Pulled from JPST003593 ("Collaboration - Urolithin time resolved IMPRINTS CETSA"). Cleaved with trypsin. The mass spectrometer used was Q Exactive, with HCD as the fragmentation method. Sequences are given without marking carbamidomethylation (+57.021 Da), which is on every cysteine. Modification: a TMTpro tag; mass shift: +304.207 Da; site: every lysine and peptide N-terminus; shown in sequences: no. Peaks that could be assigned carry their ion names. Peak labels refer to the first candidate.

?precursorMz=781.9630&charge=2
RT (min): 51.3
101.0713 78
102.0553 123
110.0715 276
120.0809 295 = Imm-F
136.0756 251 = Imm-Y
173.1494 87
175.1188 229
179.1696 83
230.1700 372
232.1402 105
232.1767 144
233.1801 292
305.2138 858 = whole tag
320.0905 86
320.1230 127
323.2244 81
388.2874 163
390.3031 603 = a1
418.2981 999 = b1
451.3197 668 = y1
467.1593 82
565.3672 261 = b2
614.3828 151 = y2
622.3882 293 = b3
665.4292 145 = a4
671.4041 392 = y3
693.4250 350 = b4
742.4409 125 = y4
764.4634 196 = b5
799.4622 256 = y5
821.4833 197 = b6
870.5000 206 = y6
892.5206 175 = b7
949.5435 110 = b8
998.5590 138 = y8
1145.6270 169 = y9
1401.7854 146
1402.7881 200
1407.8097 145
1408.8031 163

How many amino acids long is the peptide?
The peptide is 10 residues long.

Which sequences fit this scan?
* IFGAAGAGYK	secure

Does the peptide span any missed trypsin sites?
Missed sites: 0.

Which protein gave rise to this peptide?
Inositol polyphosphate 1-phosphatase (INPP1, P49441), residues 284 to 293.